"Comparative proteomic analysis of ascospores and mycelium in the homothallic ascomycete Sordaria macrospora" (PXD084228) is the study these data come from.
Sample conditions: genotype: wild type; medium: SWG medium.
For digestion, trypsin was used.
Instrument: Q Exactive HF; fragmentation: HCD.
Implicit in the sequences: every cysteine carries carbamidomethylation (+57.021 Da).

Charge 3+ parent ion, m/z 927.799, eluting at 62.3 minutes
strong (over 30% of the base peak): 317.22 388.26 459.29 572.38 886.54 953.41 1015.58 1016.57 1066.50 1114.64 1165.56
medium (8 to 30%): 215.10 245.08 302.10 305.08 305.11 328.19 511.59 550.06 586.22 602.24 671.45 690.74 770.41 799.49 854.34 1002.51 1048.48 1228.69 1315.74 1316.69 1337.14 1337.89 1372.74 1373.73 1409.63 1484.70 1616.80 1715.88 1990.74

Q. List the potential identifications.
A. VDHSM(+15.99)GPNVLVDEGSNVESQVLAAAVK, near certain, 99%

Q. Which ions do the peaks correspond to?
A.
ion	m/z
y3	317.22
y4	388.26
y5	459.29
y6	572.38
y7	671.45
y8	799.49
y9	886.54
y10	1015.58
y11	1114.64
y12	1228.69
y14	1372.74
y16	1616.80
y17	1715.88
b2	215.10
b5	586.22
b8	854.34
b9	953.41
b10	1066.50
b11	1165.56
b13	1409.63
b10-CH4SO	1002.51
b10-H2O	1048.48
int DE	245.08
int DEG	302.10
int LVD	328.19

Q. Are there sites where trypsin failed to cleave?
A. Zero.

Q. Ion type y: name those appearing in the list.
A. y3, y4, y5, y6, y7, y8, y9, y10, y11, y12, y14, y16 and y17.

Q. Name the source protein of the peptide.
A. ACT domain-containing protein (SMACR_08524, A0A8S8ZFD9), residues 242 to 268.

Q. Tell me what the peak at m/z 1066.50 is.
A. m/z 1066.50 is due to b10, that is, the first 10 residues (VDHSMGPNVL), charge 1+.